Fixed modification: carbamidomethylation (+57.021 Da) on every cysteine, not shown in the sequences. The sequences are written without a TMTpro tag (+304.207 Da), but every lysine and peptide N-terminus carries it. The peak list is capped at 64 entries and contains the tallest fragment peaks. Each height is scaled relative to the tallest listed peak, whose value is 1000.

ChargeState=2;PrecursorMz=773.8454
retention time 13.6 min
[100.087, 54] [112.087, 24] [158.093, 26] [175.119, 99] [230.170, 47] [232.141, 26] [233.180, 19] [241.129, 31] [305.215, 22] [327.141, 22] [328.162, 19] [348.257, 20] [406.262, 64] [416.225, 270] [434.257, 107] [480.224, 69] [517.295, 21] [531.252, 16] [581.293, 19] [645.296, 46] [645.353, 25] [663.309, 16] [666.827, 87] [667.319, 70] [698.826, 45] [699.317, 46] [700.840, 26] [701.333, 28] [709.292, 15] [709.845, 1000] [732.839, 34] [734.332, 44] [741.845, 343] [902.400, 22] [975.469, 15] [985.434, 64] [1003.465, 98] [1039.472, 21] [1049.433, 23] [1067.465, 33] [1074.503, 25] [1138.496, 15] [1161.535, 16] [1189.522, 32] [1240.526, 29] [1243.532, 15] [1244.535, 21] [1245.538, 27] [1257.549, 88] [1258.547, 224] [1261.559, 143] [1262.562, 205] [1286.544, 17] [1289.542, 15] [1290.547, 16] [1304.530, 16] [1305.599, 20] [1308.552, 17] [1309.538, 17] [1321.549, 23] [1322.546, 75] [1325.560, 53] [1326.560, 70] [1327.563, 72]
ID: EM[Oxidation]QENDASM[Oxidation]R, 90%
Modifications: oxidation on M2 and oxidation on M9
Theoretical neutral mass: 1545.6724 Da
Precursor error: +2.5 ppm
Bonds covered: 6 of 9
Source protein: Cytochrome b-c1 complex subunit 1, mitochondrial (UQCRC1, P31930)
Precursor neutral mass: 1545.676 Da
Peak annotations:
[100.087, 54][unassigned] [112.087, 24][imm R-NH3] [158.093, 26][y1-NH3] [175.119, 99][y1] [230.170, 47][unassigned] [232.141, 26][unassigned] [233.180, 19][unassigned] [241.129, 31][unassigned] [305.215, 22][tag ion] [327.141, 22][unassigned] [328.162, 19][unassigned] [348.257, 20][unassigned] [406.262, 64][a1] [416.225, 270][y4-CH4SO] [434.257, 107][b1] [480.224, 69][y4] [517.295, 21][b2-CH4SO] [531.252, 16][y5-CH4SO] [581.293, 19][b2] [645.296, 46][y6-CH4SO] [645.353, 25][b3-CH4SO] [663.309, 16][unassigned] [666.827, 87][unassigned] [667.319, 70][unassigned] [698.826, 45][unassigned] [699.317, 46][unassigned] [700.840, 26][unassigned] [701.333, 28][unassigned] [709.292, 15][y6] [709.845, 1000][unassigned] [732.839, 34][unassigned] [734.332, 44][unassigned] [741.845, 343][parent-CH4SO²⁺] [902.400, 22][y8-CH4SO] [975.469, 15][unassigned] [985.434, 64][unassigned] [1003.465, 98][b6-CH4SO] [1039.472, 21][a6] [1049.433, 23][y9-CH4SO] [1067.465, 33][b6] [1074.503, 25][b7-CH4SO] [1138.496, 15][b7] [1161.535, 16][b8-CH4SO] [1189.522, 32][unassigned] [1240.526, 29][unassigned] [1243.532, 15][unassigned] [1244.535, 21][unassigned] [1245.538, 27][unassigned] [1257.549, 88][unassigned] [1258.547, 224][unassigned] [1261.559, 143][unassigned] [1262.562, 205][unassigned] [1286.544, 17][unassigned] [1289.542, 15][unassigned] [1290.547, 16][unassigned] [1304.530, 16][unassigned] [1305.599, 20][unassigned] [1308.552, 17][unassigned] [1309.538, 17][unassigned] [1321.549, 23][unassigned] [1322.546, 75][unassigned] [1325.560, 53][unassigned] [1326.560, 70][unassigned] [1327.563, 72][unassigned]

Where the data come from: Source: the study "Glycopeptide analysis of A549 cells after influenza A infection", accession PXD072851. The sample: organism: Homo sapiens; influenza A virus; strain: A549; material: cells; fraction: F14. Proteins were cut into peptides with trypsin. Tandem mass spectra were obtained by HCD.